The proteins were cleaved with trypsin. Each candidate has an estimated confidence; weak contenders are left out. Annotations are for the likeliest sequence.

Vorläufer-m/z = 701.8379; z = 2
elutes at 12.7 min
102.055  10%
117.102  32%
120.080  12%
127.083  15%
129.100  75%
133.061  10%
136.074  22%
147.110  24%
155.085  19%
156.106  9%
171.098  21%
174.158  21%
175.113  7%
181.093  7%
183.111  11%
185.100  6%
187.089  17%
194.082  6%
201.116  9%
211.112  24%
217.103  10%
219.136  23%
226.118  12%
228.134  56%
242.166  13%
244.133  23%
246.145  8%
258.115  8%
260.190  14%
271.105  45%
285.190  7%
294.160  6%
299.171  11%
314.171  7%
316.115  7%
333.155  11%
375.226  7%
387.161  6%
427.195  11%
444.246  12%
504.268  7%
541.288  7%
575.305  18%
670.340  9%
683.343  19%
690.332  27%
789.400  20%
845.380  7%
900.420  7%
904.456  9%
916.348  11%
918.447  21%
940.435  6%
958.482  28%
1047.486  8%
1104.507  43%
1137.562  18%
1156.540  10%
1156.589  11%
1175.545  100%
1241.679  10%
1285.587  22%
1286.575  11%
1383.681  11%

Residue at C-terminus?
Lysine (K)

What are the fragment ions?
1175.55 y11 | 228.13 b2 | 1104.51 y10 | 690.33 y6 | 1285.59 y12-H2O | 918.45 y8 | 789.40 y7 | 575.31 y5 | 299.17 b3 | 1286.58 y12-NH3 | 102.06 Imm-E | 1047.49 y9 | 375.23 y3 | 316.12 int(GEE) | 504.27 y4

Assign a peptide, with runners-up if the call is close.
VQAGEEVDAEDLK
Match confidence: 99%
Also possible: n/a

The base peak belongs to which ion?
For m/z 1175.545, the assignment is y11: the last 11 residues (AGEEVDAEDLK), charge 1+.

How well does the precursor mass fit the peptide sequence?
m/z (calc) = 701.8385; error = -0.8 ppm.

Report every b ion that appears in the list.
b2 and b3.

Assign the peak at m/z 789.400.
m/z 789.400 is y7: the last 7 residues (VDAEDLK), charge 1+.